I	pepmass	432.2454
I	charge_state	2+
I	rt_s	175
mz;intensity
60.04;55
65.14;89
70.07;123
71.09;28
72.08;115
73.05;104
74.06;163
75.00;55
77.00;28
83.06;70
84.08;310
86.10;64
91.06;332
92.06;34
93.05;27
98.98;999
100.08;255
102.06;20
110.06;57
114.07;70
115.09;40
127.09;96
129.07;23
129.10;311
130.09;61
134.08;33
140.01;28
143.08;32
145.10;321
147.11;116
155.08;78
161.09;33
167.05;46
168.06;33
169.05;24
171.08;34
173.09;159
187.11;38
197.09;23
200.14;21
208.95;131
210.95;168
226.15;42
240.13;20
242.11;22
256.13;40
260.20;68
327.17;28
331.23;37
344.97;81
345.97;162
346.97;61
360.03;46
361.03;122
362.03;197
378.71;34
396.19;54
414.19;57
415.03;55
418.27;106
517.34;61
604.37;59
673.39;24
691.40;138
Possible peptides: {"ATSSVSALK": "99%"}
Molecular formula: C36H66N10O14 | Mass error: +0.3 ppm | Bonds covered: 7 of 8 | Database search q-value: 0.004 | From protein: DNA polymerase epsilon catalytic subunit A (POLE, Q07864) | Protein's organism: Homo sapiens | Order taken from the database: A1-T2
Annotated peaks:
- 145.10: a2
- 129.10: y1-H2O
- 84.08: Imm-K-NH3
- 74.06: Imm-T
- 173.09: b2
- 691.40: y7
- 147.11: y1
- 72.08: Imm-V
- 418.27: y4
- 155.08: b2-H2O
- 260.20: y2
- 86.10: Imm-L/I
- 130.09: y1-NH3
- 517.34: y5
- 604.37: y6
- 60.04: Imm-S
- 331.23: y3
- 673.39: y7-H2O
- 242.11: b3-H2O

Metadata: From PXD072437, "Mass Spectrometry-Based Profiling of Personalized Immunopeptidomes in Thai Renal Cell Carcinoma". The origin of the sample is Homo sapiens. Immunopeptidomes of renal cell carcinoma tumours from 13 patients were profiled to find tumour-specific HLA class I ligands and neoantigens. Patient exome sequencing gave personalised protein databases. Peptides were identified by database search and de novo sequencing, and each tumour's peptides were fractionated and run as a fraction series. Tissue pulverised and lysed; HLA class I complexes immunopurified with W6/32 antibody on Protein G; peptides eluted in 10% acetic acid; offline RP-HPLC into 11 pooled fractions; nano LC-MS/MS on Q Exactive, label-free. Sample details: material: kidney tumour tissue; clinical group: renal cell carcinoma; extract: HLA class I immunopeptides (W6/32 immunoprecipitation); fraction: 10. Proteolytic digestion was not part of the sample preparation. Instrument = Q Exactive HF.